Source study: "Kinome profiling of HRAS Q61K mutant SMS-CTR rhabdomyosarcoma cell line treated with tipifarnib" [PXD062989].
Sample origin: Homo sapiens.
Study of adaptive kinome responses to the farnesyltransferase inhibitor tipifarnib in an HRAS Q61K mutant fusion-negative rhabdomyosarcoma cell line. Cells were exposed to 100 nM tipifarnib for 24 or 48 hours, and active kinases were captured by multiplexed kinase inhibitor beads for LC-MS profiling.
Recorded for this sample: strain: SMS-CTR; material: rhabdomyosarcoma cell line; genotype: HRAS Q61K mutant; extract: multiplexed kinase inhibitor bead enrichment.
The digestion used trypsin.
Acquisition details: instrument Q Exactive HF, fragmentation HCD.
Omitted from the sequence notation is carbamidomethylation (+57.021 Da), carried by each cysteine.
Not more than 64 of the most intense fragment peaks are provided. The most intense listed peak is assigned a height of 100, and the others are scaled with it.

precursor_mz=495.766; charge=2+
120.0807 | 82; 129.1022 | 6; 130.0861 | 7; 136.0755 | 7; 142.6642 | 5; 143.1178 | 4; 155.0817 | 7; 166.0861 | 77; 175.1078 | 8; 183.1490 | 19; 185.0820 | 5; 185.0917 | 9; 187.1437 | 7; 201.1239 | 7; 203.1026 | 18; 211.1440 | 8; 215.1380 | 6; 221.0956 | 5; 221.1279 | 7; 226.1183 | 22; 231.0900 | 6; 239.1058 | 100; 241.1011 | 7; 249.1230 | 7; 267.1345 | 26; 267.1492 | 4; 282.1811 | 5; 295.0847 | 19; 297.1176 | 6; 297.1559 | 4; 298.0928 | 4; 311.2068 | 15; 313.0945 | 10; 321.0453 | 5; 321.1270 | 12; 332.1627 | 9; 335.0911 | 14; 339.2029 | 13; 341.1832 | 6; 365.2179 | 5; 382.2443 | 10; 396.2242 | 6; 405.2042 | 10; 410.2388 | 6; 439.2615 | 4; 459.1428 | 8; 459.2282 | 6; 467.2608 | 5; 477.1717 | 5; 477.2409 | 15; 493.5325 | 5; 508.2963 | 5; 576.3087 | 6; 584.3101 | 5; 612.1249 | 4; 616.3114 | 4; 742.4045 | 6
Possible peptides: {"AGPLAGGVTTF": "99%"}
Monoisotopic mass: 989.5182 Da
Explained intensity: 39%
Neutral mass: 989.517 Da
Residues whose order the peaks leave open: A1-P3, G7-T9
Peak annotations: [(166.0861, "y1"), (267.1345, "y2"), (226.1183, "b3"), (339.2029, "b4"), (410.2388, "b5"), (467.2608, "b6"), (249.1230, "y2-18"), (311.2068, "a4"), (382.2443, "a5"), (282.1811, "internal PLA"), (396.2242, "internal PLAGG"), (120.0807, "imm. F")]